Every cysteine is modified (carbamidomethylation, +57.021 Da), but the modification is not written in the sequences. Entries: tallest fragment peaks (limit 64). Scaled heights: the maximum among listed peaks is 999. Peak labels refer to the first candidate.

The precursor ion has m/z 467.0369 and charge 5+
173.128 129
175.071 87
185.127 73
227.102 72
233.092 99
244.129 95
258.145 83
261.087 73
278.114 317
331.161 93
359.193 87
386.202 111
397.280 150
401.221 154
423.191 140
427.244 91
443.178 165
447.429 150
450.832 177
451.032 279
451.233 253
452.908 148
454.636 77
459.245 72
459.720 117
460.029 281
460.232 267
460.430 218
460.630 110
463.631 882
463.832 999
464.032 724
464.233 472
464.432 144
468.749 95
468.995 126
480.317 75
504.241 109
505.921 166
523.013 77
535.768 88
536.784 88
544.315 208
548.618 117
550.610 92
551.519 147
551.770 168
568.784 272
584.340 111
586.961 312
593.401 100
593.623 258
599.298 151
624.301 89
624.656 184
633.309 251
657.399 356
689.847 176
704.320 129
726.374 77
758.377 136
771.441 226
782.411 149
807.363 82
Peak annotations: 463.832 is precursor-NH3^5 iso1 | 463.631 is precursor-NH3^5 | 464.032 is precursor-NH3^5 iso2 | 464.233 is precursor-NH3^5 iso3 | 586.961 is y14+++ | 568.784 is y9++ | 460.232 is y11+++ | 633.309 is y10++ | 624.656 is y15+++ | 689.847 is y11++ | 505.921 is y12+++ | 443.178 is b4-NH3 | 599.298 is b15+++ | 423.191 is y3 | 758.377 is y12++ | 548.618 is y13+++ | 244.129 is b2 | 331.161 is b3 | 624.301 is y10-H2O++ | 536.784 is y9-CH4SO++ | 359.193 is y3-CH4SO | 258.145 is y2-H2O | 726.374 is y12-CH4SO++ | 227.102 is b2-NH3
Leading candidate: KDSELDKHLESRVEEIM[Oxidation]EK - 0.99
Mods: oxidation on M17
Theoretical neutral mass: 2330.1424 Da
Share of listed intensity explained: 51%
Bonds covered: 11 of 18
From protein: Protein phosphatase 1B (PPM1B, O75688)
Taxon: Homo sapiens
Neutral mass: 2330.148 Da

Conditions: The analysed material came from Homo sapiens. Sample details: strain: A549; material: cells; treatment: TNF-alpha; extract: FLAG-TNF receptor complex pull-down, in-gel digestion; method: SILAC labelling; fraction: 6. Proteins were subjected to digestion with trypsin. Fragmentation mode: HCD.